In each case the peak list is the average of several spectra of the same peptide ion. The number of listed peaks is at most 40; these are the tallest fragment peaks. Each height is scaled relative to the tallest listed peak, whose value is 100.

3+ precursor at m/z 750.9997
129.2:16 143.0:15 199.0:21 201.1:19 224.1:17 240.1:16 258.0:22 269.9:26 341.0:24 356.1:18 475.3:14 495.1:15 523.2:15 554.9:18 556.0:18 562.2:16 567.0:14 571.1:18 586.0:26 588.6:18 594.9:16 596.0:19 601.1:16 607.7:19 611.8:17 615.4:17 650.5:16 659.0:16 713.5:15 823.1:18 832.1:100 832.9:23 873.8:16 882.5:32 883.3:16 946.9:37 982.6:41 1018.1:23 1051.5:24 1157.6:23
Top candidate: ESAAETPEEQKSGDETSAEQK
Match confidence: 90%
Formula: C89H143N25O43
Share of listed intensity explained: 42%
Cleavages seen: 8 of 20
Assigned peaks: 199.0 = b_2-H2O | 341.0 = b_4-H2O | 475.3 = y_4 | 562.2 = y_5 | 571.1 = b_6-H2O | 601.1 = b_11++ | 832.1 = y_15++ | 882.5 = y_16++ | 946.9 = y_17++ | 982.6 = y_18++ | 1018.1 = y_19++ | 1051.5 = y_10

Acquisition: Sample: Zea mays. How were the ions fragmented? By HCD. Fragment m/z values are accurate only to about 0.5.